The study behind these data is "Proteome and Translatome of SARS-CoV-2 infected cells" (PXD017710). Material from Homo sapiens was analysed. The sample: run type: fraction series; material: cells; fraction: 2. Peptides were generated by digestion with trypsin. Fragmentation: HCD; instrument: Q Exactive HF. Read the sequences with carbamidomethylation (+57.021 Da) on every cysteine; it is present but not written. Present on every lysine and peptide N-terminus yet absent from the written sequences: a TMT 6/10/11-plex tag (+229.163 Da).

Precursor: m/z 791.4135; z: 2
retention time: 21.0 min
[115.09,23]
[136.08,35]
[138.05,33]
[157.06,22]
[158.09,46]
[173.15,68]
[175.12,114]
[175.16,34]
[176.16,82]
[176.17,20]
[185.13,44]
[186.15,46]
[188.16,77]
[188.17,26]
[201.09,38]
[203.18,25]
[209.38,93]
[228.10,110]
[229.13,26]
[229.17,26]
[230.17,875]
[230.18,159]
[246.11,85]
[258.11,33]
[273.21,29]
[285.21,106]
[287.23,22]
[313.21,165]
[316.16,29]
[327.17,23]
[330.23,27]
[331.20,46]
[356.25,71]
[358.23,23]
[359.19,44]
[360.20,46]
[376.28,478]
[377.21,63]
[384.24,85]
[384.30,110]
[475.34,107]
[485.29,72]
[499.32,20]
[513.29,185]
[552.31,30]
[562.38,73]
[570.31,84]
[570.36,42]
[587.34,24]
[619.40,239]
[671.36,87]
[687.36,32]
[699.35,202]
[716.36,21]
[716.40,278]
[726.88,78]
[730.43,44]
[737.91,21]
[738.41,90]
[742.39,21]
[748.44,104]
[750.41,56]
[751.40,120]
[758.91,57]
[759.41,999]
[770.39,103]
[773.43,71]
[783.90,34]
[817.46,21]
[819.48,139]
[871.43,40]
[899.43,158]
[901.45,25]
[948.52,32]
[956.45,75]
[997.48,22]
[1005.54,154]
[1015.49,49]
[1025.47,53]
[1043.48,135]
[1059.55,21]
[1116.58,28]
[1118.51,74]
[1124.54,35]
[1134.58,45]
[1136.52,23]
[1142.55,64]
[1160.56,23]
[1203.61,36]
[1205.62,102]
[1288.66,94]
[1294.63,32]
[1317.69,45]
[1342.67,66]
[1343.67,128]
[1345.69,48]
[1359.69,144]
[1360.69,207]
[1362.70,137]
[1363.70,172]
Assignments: 376.28 -> y1, 475.34 -> y2, 562.38 -> y3, 619.40 -> y4, 748.44 -> y5, 819.48 -> y6, 948.52 -> y7, 1005.54 -> y8, 1134.58 -> y9, 1205.62 -> y10, 377.21 -> b1, 730.43 -> y5-H2O, 1116.58 -> y9-H2O, 384.24 -> b2-CH4SO, 513.29 -> b3-CH4SO, 570.31 -> b4-CH4SO, 699.35 -> b5-CH4SO, 770.39 -> b6-CH4SO, 899.43 -> b7-CH4SO, 956.45 -> b8-CH4SO, 1043.48 -> b9-CH4SO, 1142.55 -> b10-CH4SO, 759.41 -> prec-CH4SO(2+), 230.17 -> whole tag
Top hit: M[+15.9949]AEGEAEGSVK
Match probability: 99%
Modified residues: oxidation on M1; Elemental formula: C60[13C]8H114N14[15N]2O24S; Mass error: +0.2 ppm; Explained intensity: 50%; Cleavages seen: 10 of 10; Protein: Optineurin (OPTN, Q96CV9); Protein positions: 183-193; Taxon: Homo sapiens